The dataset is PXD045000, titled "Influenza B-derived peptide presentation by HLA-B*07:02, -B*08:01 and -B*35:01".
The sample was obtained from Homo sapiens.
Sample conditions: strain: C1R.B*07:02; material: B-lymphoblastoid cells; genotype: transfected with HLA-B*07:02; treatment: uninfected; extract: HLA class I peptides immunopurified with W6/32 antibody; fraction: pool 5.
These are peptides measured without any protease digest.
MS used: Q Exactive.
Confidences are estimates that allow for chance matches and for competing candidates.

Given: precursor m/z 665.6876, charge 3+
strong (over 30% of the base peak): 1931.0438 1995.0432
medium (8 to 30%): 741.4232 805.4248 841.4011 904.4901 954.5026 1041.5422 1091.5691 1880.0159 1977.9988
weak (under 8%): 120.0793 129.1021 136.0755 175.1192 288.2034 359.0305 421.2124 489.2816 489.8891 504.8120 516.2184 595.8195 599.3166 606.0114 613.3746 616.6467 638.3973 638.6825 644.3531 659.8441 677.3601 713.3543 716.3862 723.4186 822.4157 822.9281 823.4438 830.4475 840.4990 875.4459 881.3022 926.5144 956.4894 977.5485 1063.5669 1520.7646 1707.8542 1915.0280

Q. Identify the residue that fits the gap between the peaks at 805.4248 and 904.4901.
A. The gap is 99.0653, which matches valine (V), residue mass 99.0684.

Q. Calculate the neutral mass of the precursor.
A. M = (m/z − 1.00728) × 3 = 1994.041 Da.

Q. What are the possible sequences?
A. DRDVLNQLHVQLM(ox)ELR
Match probability: 99%

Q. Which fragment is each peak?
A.
  175.1192 y1
  288.2034 y2
  421.2124 b7^2
  595.8195 b10^2
  599.3166 b5
  644.3531 precursor-CH4SO^3
  659.8441 b11^2
  677.3601 y5
  713.3543 b6
  716.3862 b12^2
  741.4232 y6-CH4SO
  805.4248 y6
  840.4990 y7-CH4SO
  904.4901 y7
  954.5026 b8
  977.5485 y8-CH4SO
  1041.5422 y8
  1063.5669 a9
  1091.5691 b9
  1707.8542 b14
  1880.0159 y15
  1995.0432 precursor

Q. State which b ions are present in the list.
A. b5, b6, b7, b8, b9, b10, b11, b12 and b14.